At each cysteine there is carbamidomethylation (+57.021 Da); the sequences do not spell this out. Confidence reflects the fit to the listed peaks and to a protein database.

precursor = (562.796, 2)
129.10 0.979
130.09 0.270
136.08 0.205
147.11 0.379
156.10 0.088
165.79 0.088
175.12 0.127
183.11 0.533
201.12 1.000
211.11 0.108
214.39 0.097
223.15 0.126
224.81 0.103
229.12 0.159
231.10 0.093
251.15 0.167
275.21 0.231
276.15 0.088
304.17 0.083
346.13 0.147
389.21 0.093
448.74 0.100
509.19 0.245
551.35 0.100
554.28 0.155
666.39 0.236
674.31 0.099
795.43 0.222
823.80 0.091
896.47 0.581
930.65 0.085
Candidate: EVTEDYIKK
Posterior probability: 99%
Close rivals: none
Formula: C50H81N11O18
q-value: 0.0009
Stretches of unproven order: E1-V2, Y6-I7
Peak assignments: {"201.12": "a2", "129.10": "y1-H2O", "896.47": "y7", "147.11": "y1", "130.09": "y1-NH3", "666.39": "y5", "275.21": "y2", "795.43": "y6", "136.08": "Y immonium", "229.12": "b2", "554.28": "parent-NH3²⁺", "346.13": "internal TED", "211.11": "b2-H2O", "551.35": "y4", "448.74": "y7²⁺", "231.10": "internal TE", "389.21": "y6-H2O²⁺"}

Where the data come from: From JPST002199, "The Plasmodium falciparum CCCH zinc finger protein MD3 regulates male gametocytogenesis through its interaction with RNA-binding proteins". Conditions of this sample: organism: Plasmodium falciparum. Protease: trypsin. Ions fragmented via HCD.